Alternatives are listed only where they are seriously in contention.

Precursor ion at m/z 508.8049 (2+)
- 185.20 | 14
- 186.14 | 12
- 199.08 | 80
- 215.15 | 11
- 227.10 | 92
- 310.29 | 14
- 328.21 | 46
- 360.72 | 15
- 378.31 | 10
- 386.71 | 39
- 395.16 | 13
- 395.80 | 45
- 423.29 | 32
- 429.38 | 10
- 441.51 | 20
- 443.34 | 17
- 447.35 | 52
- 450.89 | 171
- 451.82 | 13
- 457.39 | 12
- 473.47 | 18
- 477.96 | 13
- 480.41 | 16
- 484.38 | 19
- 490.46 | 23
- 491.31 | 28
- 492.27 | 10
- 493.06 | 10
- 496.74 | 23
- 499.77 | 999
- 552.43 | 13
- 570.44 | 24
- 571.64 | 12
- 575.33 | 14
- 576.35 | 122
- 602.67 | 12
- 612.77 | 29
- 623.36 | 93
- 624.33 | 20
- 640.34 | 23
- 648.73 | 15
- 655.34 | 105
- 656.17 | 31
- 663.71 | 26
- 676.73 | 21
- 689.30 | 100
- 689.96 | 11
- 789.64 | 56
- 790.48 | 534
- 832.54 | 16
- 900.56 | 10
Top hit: LLTLEYVR(+10)
Chance of being right: 99%
Also possible: nothing close
Monoisotopic mass: 1015.5942 Da
Species: Staphylococcus aureus
Measured neutral mass: 1015.595 Da
Order taken from the database: Y6-R8
Interpreted peaks: 199.08 a2, 227.10 b2, 328.21 b3, 386.71 y6-H2O²⁺, 395.80 y6²⁺, 423.29 b4-H2O, 447.35 y3, 499.77 prec-H2O²⁺, 570.44 b5, 571.64 b5 isotope, 576.35 y4, 689.30 y5, 790.48 y6

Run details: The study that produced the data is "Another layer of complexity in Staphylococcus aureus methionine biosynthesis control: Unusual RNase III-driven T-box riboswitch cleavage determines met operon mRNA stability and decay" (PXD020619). This sample is of Staphylococcus aureus subsp. aureus str. Newman origin. Digestion protease: trypsin. The peptide ions were fragmented by CID. Fragment tolerance: 0.5 m/z.